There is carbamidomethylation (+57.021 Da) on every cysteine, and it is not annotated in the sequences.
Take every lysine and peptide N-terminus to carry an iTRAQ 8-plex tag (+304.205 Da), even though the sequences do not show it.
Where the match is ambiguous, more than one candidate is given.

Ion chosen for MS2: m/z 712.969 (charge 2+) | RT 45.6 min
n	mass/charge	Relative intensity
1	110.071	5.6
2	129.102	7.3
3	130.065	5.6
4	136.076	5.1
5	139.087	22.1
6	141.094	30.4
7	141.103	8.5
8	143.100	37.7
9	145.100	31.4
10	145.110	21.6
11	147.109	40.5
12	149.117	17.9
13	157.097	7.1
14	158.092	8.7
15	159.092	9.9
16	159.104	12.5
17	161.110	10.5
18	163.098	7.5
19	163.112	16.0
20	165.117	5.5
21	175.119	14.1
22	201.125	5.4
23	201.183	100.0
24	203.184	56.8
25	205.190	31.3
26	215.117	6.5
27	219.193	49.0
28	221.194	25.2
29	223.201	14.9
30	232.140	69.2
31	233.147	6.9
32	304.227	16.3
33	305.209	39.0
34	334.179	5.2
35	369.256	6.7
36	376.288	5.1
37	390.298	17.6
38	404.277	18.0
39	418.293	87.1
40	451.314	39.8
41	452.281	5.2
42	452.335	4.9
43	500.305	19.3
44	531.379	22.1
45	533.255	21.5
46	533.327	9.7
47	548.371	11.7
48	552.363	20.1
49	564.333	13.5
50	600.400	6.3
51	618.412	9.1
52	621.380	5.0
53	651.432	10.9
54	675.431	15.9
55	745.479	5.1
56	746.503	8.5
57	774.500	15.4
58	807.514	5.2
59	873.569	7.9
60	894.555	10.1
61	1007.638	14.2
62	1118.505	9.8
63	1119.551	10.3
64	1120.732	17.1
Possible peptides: {"ILSGVVTK": 0.99}
Chemical formula: C51[13C]14H117N15[15N]2O17
Backbone bonds with an ion: 7 of 7
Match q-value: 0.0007
Protein match: Small ribosomal subunit protein uS17 (RPS11, P62280)
Location: 72-79
Species: Homo sapiens
Neutral mass: 1423.923 Da
Peak annotations: [(451.314, "y1"), (552.363, "y2"), (651.432, "y3"), (807.514, "y5"), (894.555, "y6"), (1007.638, "y7"), (418.293, "b1"), (531.379, "b2"), (618.412, "b3"), (675.431, "b4"), (774.500, "b5"), (873.569, "b6"), (600.400, "b3-H2O"), (390.298, "a1"), (746.503, "a5"), (305.209, "intact tag")]

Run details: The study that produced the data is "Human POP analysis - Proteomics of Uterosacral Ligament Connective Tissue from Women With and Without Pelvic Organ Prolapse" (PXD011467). The sample originates from Homo sapiens. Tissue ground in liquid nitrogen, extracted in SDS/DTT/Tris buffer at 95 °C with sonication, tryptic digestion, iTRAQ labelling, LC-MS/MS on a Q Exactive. The sample: material: uterosacral ligament connective tissue. The sample was digested using trypsin. The instrument was Q Exactive.